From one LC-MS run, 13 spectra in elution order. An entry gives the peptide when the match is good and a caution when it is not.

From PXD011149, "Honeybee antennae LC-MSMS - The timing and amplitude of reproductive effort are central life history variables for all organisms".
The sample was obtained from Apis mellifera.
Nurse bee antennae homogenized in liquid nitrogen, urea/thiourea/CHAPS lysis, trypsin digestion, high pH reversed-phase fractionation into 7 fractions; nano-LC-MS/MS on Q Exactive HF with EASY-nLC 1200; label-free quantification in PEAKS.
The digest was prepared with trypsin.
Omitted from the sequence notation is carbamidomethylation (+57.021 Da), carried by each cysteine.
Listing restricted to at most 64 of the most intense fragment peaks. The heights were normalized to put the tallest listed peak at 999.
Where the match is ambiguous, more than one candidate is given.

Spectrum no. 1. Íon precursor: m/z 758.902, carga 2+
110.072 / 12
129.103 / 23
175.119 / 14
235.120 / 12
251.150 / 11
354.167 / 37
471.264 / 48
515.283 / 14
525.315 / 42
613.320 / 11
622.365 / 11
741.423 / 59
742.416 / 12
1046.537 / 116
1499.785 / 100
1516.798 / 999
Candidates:
- KGERPPPGPQNSPR [weak]
Peak assignments:
175.12  y1
1046.54  y10
471.26  b4
1516.80  precursor

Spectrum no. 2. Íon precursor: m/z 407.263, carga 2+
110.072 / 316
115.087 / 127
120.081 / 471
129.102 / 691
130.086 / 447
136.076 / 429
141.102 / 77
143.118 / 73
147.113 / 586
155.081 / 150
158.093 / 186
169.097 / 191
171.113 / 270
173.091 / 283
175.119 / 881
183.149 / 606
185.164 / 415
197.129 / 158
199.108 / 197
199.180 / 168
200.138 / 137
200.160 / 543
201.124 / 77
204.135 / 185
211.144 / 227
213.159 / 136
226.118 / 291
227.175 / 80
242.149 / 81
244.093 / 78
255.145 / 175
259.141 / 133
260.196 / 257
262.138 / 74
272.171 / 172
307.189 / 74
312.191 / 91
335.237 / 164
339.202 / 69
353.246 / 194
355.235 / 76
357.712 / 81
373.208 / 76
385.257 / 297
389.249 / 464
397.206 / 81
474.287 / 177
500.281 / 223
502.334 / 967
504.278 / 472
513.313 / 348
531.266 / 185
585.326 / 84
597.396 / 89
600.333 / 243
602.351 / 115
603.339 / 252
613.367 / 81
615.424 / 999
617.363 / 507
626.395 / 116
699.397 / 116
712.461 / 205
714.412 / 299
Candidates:
- TPILITR [very strong]
Monoisotopic mass: 812.5120 Da
Peak assignments:
175.12  y1
389.25  y3
502.33  y4
615.42  y5
199.11  b2
312.19  b3
158.09  y1-NH3
259.14  y2-NH3
171.11  a2

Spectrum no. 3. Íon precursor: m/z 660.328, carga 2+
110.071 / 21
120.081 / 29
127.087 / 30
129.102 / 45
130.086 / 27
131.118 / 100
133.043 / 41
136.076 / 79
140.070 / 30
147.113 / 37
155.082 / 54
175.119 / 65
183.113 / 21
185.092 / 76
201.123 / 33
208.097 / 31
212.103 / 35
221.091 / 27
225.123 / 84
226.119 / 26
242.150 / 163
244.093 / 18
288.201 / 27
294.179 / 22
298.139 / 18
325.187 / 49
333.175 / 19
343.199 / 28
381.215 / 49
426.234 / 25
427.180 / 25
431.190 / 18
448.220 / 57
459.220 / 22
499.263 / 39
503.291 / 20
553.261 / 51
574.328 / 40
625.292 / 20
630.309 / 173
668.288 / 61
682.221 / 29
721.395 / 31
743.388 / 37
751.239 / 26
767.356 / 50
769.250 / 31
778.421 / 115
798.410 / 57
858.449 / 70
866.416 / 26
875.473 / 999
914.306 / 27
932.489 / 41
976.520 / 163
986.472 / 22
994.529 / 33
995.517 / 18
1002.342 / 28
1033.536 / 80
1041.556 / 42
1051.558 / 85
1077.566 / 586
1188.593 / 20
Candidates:
- YGLNELPAEEGK [strong]
Monoisotopic mass: 1318.6405 Da
Peak assignments:
147.11  y1
333.18  y3
630.31  y6
743.39  y7
986.47  y9
221.09  b2
448.22  b4
858.45  b8
129.10  y1-H2O
130.09  y1-NH3
431.19  b4-NH3
136.08  imm(Y)
Probable co-eluting peptide: IQTTPGFANTLR (2+), giving y1 175.12, b2 242.15, y2 288.20, b3 343.20, y4 503.29, y5 574.33, y6 721.40, y7 778.42, y8 875.47, y9 976.52, y10 1077.57

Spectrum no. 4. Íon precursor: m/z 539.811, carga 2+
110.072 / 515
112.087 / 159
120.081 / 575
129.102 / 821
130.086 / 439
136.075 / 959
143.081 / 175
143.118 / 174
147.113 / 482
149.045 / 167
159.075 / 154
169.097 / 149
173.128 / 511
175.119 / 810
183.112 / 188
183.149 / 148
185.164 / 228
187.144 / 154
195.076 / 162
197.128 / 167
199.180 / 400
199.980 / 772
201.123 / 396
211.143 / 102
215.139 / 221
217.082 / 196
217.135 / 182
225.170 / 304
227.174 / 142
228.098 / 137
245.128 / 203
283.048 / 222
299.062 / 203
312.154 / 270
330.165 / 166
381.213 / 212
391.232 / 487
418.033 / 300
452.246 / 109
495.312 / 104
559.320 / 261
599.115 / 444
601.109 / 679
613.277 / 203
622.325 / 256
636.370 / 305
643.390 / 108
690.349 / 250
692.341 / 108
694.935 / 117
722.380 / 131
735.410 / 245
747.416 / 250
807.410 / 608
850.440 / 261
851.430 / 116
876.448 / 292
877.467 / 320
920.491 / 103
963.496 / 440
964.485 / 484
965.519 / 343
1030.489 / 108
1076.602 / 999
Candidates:
- ISEIALAYAK [very strong]
Monoisotopic mass: 1077.6070 Da
Peak assignments:
147.11  y1
381.21  y3
452.25  y4
636.37  y6
201.12  b2
330.17  b3
129.10  y1-H2O
130.09  y1-NH3
183.11  b2-H2O
312.15  b3-H2O
173.13  a2
136.08  imm(Y)

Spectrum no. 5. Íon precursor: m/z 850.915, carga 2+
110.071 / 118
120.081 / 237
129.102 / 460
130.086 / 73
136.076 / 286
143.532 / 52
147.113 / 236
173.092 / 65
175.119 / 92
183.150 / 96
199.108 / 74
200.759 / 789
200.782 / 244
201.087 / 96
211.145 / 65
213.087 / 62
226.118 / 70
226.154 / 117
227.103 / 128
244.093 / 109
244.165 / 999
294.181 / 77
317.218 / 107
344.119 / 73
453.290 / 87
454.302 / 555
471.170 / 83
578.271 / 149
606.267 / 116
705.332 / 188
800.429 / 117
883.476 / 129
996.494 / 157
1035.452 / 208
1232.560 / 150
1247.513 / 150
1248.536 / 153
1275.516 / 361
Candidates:
- FSSFHVSENPDPLPK [strong]
Monoisotopic mass: 1699.8206 Da
Peak assignments:
147.11  y1
244.17  y2
454.30  y4
996.49  y9
606.27  b5
705.33  b6
1035.45  b9
129.10  y1-H2O
130.09  y1-NH3
226.15  y2-H2O
578.27  a5
183.15  int. PL-CO
211.15  int. PL
213.09  int. PD
244.09  int. EN
110.07  imm(H)
120.08  imm(F)

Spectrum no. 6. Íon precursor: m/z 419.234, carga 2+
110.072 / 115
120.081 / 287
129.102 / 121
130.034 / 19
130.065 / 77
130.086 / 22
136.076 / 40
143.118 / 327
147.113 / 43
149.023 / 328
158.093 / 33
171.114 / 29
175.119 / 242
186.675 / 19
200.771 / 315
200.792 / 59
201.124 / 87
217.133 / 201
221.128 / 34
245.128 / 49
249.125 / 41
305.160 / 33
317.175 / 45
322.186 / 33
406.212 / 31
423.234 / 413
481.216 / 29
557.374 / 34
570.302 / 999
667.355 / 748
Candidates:
- GLPFTFR [very strong]
Monoisotopic mass: 836.4545 Da
Peak assignments:
175.12  y1
322.19  y2
423.23  y3
570.30  y4
667.36  y5
171.11  b2
158.09  y1-NH3
305.16  y2-NH3
406.21  y3-NH3
143.12  a2
217.13  int. PF-CO
221.13  int. FT-CO
245.13  int. PF
249.13  int. FT
120.08  imm(F)

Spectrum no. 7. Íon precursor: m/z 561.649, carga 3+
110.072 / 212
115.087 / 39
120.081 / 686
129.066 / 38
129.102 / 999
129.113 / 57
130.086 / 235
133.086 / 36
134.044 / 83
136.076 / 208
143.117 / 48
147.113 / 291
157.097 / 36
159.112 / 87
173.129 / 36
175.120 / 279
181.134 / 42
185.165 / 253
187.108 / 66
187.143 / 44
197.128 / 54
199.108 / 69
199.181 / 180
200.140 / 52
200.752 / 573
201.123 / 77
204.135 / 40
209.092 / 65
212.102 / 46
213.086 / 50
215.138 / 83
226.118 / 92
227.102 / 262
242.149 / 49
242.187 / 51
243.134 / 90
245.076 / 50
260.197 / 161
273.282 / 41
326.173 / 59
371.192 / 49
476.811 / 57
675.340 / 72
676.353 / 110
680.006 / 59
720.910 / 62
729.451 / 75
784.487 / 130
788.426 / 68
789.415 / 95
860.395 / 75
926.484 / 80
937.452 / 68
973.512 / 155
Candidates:
- KNPELKDEDIQILK [strong]
Monoisotopic mass: 1681.9251 Da
Peak assignments:
147.11  y1
260.20  y2
187.14  y3^2+
729.45  y6
973.51  y8
720.91  y12^2+
129.10  y1-H2O
130.09  y1-NH3
242.19  y2-H2O
226.12  b2-NH3
937.45  b8-NH3

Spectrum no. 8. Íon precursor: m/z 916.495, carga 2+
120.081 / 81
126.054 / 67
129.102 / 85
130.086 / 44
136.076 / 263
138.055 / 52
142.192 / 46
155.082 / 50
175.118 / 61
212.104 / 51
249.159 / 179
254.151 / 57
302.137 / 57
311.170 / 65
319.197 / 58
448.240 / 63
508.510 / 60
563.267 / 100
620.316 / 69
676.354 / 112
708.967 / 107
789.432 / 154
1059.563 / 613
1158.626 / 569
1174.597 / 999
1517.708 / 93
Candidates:
- LYSGPGVVGNVLIDETAK [strong]
Monoisotopic mass: 1830.9727 Da
Peak assignments:
319.20  y3
448.24  y4
563.27  y5
676.35  y6
789.43  y7
1059.56  y10
1158.63  y11
129.10  y1-H2O
130.09  y1-NH3
249.16  a2
155.08  int. GP
212.10  int. GPG
254.15  int. PGV
311.17  int. GPGV
136.08  imm(Y)

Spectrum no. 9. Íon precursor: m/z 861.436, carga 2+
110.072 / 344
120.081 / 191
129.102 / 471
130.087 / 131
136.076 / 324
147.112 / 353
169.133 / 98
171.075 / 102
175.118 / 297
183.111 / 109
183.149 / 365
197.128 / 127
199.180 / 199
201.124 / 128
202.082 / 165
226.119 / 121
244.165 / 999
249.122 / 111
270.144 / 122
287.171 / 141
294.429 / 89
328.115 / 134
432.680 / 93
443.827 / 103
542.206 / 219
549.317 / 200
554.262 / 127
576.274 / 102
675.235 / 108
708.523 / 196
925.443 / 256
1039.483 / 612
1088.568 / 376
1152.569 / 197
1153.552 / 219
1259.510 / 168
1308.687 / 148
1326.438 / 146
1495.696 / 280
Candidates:
- ILNNDLNFNDINFR [strong]
Monoisotopic mass: 1720.8533 Da
Peak assignments:
175.12  y1
549.32  y4
925.44  y7
1039.48  y8
1152.57  y9
1495.70  y12
199.18  a2
120.08  imm(F)

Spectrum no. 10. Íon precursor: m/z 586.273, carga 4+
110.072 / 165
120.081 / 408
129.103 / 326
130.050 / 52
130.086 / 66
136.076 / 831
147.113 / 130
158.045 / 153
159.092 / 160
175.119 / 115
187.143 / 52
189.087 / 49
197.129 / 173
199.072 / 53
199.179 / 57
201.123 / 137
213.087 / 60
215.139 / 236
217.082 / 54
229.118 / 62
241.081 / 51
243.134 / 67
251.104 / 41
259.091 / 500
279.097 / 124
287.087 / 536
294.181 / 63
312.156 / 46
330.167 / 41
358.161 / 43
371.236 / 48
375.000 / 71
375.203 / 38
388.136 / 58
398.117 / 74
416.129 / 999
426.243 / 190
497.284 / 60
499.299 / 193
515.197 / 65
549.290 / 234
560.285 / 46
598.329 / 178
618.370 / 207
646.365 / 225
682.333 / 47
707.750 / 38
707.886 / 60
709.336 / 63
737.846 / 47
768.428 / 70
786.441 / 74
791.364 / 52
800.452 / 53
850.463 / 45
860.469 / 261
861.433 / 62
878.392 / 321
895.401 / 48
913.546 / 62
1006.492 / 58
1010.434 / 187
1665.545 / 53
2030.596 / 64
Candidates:
- ELYDTDLEEDLKSDTSGHFK [strong]
Monoisotopic mass: 2341.0598 Da
Peak assignments:
147.11  y1
294.18  y2
791.36  y7
878.39  y8
1006.49  y9
560.29  y10^2+
682.33  y12^2+
243.13  b2
129.10  y1-H2O
130.09  y1-NH3
330.17  y6-NH3^2+
737.85  y13-H2O^2+
215.14  a2
358.16  int. DLE
110.07  imm(H)
120.08  imm(F)
136.08  imm(Y)

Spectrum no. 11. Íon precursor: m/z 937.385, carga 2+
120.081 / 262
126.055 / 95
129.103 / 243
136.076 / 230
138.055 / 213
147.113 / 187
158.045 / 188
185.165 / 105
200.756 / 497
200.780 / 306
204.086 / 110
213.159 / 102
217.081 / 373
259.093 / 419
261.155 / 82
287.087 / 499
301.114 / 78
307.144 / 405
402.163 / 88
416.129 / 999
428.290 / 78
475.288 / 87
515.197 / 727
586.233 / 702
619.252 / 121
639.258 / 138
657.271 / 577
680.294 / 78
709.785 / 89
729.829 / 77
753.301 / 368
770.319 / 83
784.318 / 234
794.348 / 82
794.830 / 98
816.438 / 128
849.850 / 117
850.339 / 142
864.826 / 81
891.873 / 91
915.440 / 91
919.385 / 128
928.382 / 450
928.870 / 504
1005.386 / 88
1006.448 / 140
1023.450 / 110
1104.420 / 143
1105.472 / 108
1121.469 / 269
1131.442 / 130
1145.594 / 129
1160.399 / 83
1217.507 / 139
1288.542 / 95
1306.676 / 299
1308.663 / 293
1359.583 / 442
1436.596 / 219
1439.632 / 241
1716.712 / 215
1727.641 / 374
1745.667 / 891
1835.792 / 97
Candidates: none found

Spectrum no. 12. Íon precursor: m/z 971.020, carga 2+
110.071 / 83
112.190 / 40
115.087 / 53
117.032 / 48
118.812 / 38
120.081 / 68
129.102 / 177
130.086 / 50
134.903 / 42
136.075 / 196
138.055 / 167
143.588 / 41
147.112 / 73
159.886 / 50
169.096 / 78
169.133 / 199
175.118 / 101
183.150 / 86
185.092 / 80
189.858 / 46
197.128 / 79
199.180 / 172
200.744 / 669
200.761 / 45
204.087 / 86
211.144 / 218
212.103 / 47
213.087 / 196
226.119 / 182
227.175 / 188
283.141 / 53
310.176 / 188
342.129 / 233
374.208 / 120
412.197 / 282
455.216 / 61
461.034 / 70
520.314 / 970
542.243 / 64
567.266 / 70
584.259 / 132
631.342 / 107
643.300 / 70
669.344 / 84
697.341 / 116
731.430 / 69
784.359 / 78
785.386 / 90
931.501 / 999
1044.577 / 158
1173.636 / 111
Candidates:
- LISPDELELPWQPLYK [strong]
Monoisotopic mass: 1940.0295 Da
Peak assignments:
147.11  y1
310.18  y2
520.31  y4
931.50  y7
1044.58  y8
1173.64  y9
227.18  b2
129.10  y1-H2O
130.09  y1-NH3
631.34  y5-NH3
199.18  a2
183.15  int. LP-CO
185.09  int. SP
211.14  int. LP
213.09  int. PD
226.12  int. QP
342.13  int. PDE
374.21  int. PLY
412.20  int. PWQ
455.22  int. PDEL
584.26  int. PDELE
697.34  int. PDELEL
136.08  imm(Y)

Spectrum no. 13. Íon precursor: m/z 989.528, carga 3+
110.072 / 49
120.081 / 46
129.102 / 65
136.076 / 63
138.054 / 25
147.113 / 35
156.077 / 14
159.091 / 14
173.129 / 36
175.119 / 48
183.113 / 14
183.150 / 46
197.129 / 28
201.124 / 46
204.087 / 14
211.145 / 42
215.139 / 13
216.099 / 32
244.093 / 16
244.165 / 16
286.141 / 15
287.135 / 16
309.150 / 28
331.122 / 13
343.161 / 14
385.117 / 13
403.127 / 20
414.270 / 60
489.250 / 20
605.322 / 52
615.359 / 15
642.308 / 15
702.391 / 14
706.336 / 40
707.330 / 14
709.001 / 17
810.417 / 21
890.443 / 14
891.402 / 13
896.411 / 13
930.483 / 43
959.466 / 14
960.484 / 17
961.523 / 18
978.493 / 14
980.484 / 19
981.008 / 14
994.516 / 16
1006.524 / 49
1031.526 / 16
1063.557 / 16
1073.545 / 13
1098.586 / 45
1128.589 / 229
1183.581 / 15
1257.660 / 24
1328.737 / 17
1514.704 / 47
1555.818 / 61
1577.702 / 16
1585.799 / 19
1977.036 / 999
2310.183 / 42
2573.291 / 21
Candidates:
- ISLGDGLDALGQSALGELKPTPIDETSLR [strong]
Monoisotopic mass: 2965.5608 Da
Peak assignments:
175.12  y1
605.32  y5
930.48  y8
1031.53  y9
1128.59  y10
1555.82  y14
1006.52  y19^2+
1098.59  y21^2+
201.12  b2
183.11  b2-H2O
994.52  b11-H2O
173.13  a2
287.14  int. QSA
343.16  int. LGDG